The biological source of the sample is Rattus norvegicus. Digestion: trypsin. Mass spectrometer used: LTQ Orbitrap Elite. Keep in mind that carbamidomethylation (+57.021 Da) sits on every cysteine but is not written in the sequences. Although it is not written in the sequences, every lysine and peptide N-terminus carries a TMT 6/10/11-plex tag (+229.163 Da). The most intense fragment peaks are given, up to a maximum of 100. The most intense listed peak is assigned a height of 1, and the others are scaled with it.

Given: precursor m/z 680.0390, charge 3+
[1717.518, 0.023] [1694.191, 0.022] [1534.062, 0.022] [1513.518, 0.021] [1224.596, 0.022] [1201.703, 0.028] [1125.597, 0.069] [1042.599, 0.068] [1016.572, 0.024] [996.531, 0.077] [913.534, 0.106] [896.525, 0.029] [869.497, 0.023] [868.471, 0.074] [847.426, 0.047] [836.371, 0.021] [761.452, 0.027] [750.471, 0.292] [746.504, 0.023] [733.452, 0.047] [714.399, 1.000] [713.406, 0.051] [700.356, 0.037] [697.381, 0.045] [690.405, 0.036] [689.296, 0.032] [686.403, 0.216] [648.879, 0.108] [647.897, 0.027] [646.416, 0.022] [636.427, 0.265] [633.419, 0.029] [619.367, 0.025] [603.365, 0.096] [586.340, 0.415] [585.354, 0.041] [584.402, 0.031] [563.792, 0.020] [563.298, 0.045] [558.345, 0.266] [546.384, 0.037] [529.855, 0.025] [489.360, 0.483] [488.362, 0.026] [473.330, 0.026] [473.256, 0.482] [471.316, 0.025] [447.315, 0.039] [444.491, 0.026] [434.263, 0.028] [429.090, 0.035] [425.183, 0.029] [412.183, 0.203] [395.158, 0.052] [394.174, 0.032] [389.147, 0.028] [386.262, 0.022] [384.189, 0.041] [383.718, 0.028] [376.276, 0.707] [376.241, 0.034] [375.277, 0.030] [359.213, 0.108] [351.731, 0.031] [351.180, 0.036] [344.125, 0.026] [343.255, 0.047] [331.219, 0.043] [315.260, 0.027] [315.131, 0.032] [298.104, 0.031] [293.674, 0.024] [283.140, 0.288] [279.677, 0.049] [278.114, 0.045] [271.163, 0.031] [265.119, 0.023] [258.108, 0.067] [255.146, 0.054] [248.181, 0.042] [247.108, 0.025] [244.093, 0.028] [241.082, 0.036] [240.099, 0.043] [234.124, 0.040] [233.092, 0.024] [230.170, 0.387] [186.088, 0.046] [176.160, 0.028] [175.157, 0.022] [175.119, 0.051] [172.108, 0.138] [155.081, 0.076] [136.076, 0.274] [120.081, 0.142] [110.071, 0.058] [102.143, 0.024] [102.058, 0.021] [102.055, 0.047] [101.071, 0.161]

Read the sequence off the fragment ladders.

From precursor m/z 680.0390 and charge 3+, the neutral mass comes to 2037.095 Da.

y ions in order from the C-terminus, measured from water plus a proton (19.018):
y1 376.276: +357.258 = K(+229.16)
y2 489.360: +113.084 = L/I
y3 636.427: +147.067 = F
y4 750.471: +114.044 = N
y5 913.534: +163.063 = Y
From the final y ion to the full peptide (MH+): 1124.57 = a stretch that the mass alone does not identify

Start at 1.007 (a proton) and follow the b series from the N-terminus:
b1 359.213: +358.206 = E with the terminal +229.16
b2 473.256: +114.043 = N
b3 586.340: +113.084 = L/I
b4 714.399: +128.059 = Q
b6 868.471: +154.072 = a gap consistent with G + P
b7 996.531: +128.060 = Q

Across the two ladders, b 996.531 to the complement of y 913.534: 129.04 = E

The steps fix ENLQ<154.072>QEYNFLK, where a mass stands for residues that they leave open. Each L may be isoleucine.

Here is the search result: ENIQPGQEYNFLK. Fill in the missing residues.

154.072 = PG (calculated 154.074)
Calculated mass 2037.094 Da; observed 2037.095 Da.

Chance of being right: 0.99
Peak identities: {"imm(Q)": 101.071, "imm(E)": 102.055, "imm(F)": 120.081, "imm(Y)": 136.076, "int(PG)": 155.081, "int(GQ)": 186.088, "cleaved tag": 230.170, "int(QE-H2O)": 240.099, "int(QE)": 258.108, "int(YN)": 278.114, "int(QPG)": 283.140, "int(GQE)": 315.131, "a1": 331.219, "b1": 359.213, "y1": 376.276, "int(PGQE)": 412.183, "int(YNF)": 425.183, "b2": 473.256, "y2": 489.360, "a3": 558.345, "b3": 586.340, "y3": 636.427, "a4": 686.403, "b4": 714.399, "y4": 750.471, "b6": 868.471, "y5": 913.534, "b7": 996.531}